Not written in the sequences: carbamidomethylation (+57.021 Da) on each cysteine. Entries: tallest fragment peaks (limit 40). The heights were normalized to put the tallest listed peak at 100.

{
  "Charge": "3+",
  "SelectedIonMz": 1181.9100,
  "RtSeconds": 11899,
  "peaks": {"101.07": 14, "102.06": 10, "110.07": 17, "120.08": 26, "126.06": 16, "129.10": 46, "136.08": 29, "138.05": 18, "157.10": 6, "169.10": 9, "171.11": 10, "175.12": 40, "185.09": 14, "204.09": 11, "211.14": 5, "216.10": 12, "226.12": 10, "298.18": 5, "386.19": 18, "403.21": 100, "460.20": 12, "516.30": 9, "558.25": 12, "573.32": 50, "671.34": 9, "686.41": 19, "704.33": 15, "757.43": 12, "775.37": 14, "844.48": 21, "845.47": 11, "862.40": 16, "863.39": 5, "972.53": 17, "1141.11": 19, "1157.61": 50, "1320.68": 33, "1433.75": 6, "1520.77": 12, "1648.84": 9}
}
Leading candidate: SEKDMLASPSTSGQ(deam)LSQFGASLYGQQSALGLPMR (40%); else SEKDMLASPSTSGQLSQ(deam)FGASLYGQQSALGLPMR (35%); else SEKDMLASPSTSGQLSQFGASLYGQQSALGLPMR via the M+1 peak (20%)
Species: Homo sapiens | Neutral mass: 3542.708 Da
Marked peaks (top candidate):
Imm-Q: 101.07
Imm-E: 102.06
Imm-F: 120.08
Imm-Y: 136.08
internal SP-CO: 157.10
internal LG: 171.11
y1: 175.12
internal SP: 185.09
internal LP: 211.14
internal SQ: 216.10
y3-NH3: 386.19
y3: 403.21
b4: 460.20
y4: 516.30
y5: 573.32
y6: 686.41
b6: 704.33
y7: 757.43
b7: 775.37
y8: 844.48
b8: 862.40
y9: 972.53
y11: 1157.61
y12: 1320.68
y13: 1433.75
y14: 1520.77
y16: 1648.84

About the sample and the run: The sample analysed here came from Homo sapiens. Recorded for this sample: material: peripheral blood mononuclear cells; treatment: inflammatory stimulation plus dexamethasone; extract: nuclear proteins; method: Q Exactive LC-MS/MS. Protein digestion was performed with trypsin. The fragmentation method was HCD.